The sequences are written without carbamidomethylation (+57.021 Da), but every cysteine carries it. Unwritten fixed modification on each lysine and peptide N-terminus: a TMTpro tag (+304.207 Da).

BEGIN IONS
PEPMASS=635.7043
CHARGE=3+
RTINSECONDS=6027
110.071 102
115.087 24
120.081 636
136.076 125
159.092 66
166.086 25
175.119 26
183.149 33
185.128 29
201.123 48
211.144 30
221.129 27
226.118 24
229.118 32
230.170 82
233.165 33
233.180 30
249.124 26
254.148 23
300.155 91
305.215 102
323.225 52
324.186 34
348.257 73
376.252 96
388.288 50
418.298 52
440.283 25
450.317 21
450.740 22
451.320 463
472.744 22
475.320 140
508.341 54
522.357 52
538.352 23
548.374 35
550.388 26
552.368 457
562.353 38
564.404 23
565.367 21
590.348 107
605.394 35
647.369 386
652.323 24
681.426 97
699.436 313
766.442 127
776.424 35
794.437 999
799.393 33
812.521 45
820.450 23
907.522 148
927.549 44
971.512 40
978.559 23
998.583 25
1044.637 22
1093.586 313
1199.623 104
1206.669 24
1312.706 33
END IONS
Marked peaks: Imm-F (120.081), internal LA (185.128), internal DL-CO (201.123), internal FT-CO (221.129), internal DL (229.118), internal FT (249.124), internal LAD (300.155), intact tag (305.215), a(1) (348.257), b(1) (376.252), y(1) (451.320), b(2) (475.320), y(2) (552.368), a(3) (562.353), b(3) (590.348), b(4) (647.369), y(3)-H2O (681.426), y(3) (699.436), a(5) (766.442), b(5)-H2O (776.424), b(5) (794.437), y(4) (812.521), b(6) (907.522), y(5) (927.549), b(7) (978.559), y(6) (998.583), b(8) (1093.586), b(9) (1206.669)
Likeliest peptide: AVN(+0.98)GFLADLFTK
Confidence in the match: firm
Theoretical neutral mass: 1904.0904 Da
Mass error: +0.3 ppm
Bonds covered: 11 of 11
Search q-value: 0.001
Species: Rattus norvegicus
Order not shown by the fragments: none

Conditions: Derived from Rattus norvegicus. Sample conditions: material: hippocampus; time: young adult (8 weeks old at start); tmt mix: ethanol gavage and water gavage rats; fraction: 14. Proteolysis: trypsin. Tandem mass spectra were obtained on Q Exactive HF.